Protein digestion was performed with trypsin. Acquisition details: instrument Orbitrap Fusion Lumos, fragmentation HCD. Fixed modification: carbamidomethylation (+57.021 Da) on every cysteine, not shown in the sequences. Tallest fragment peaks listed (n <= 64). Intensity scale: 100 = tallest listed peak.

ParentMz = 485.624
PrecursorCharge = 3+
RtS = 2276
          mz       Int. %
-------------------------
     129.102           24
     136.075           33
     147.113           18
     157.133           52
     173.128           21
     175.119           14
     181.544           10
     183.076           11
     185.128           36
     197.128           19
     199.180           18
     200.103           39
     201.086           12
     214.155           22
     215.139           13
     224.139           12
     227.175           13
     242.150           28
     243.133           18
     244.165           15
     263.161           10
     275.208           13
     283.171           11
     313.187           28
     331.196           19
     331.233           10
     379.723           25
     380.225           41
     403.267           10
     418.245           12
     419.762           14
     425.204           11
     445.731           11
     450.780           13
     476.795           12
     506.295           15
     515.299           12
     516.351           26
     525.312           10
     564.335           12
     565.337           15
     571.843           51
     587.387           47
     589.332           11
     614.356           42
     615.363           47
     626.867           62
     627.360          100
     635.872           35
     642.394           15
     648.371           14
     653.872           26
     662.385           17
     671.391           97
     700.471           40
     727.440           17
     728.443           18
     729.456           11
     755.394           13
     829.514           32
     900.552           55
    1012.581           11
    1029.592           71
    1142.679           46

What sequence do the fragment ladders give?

The precursor is at m/z 485.624, its charge is 3+, and its neutral mass is 1453.850 Da.

We read the y series from the C-terminus, starting from water plus a proton (19.018):
y1 147.113: +128.095 = K
y2 275.208: +128.095 = K
y3 403.267: +128.059 = Q
y4 516.351: +113.084 = L/I
y5 587.387: +71.036 = A
y6 700.471: +113.084 = L/I
y7 829.514: +129.043 = E
y8 900.552: +71.038 = A
y9 1029.592: +129.040 = E
y10 1142.679: +113.087 = L/I
MH+ minus the last y ion: 312.18 = an unassigned stretch

b series, read from the N-terminus, beginning at a proton (1.007):
b2 185.128: +184.121 = a gap (could be A + L/I, in either order)
b3 313.187: +128.059 = Q
b? 755.394: +442.207 = an unassigned stretch

Putting the steps together: <gap 184.121>QLEAELALQKK. This is not a full sequence. L = Leu or Ile.

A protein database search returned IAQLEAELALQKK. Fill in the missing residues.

Gap 184.121 -> IA (184.121)
The peptide's calculated mass is 1453.850 Da.

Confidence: almost certain
Peak identities:
147.11 y1
275.21 y2
403.27 y3
516.35 y4
587.39 y5
700.47 y6
829.51 y7
900.55 y8
450.78 y8^2+
1029.59 y9
515.30 y9^2+
1142.68 y10
571.84 y10^2+
635.87 y11^2+
671.39 y12^2+
185.13 b2
313.19 b3
755.39 b7
129.10 y1-18
506.30 y9-18^2+
626.87 y11-18^2+
627.36 y11-17^2+
662.39 y12-18^2+
157.13 a2
183.08 internal EA-18
200.10 internal AQ
201.09 internal EA
214.16 internal QL-28
215.14 internal LE-28
242.15 internal QL
243.13 internal LE